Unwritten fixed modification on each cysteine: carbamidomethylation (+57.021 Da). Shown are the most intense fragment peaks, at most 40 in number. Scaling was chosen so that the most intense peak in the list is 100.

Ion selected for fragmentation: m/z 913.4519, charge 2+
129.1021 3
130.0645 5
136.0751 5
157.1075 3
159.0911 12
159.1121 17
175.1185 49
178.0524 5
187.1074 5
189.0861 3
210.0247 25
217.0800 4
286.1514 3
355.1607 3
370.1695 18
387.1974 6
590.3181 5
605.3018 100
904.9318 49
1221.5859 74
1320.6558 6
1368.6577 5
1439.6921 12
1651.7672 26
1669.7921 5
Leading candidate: REGYPFGSLVDFAPDR
Conf.: very likely, 90%
Modified residues: none
Explained intensity: 80%
Precursor neutral mass: 1824.889 Da
Stretches of unproven order: G3-Y4, P5-D11, P14-D15
Identified fragments:
136.0751  immonium Y
157.1075  y1-H2O
175.1185  y1
286.1514  b2
370.1695  y3-NH3
387.1974  y3
605.3018  y5
904.9318  precursor-NH3^2
1221.5859  b11
1320.6558  y12
1368.6577  b12
1439.6921  b13
1651.7672  b15
1669.7921  y15

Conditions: The sample originates from Arabidopsis thaliana. Cleaved with trypsin. MS instrument: Q Exactive.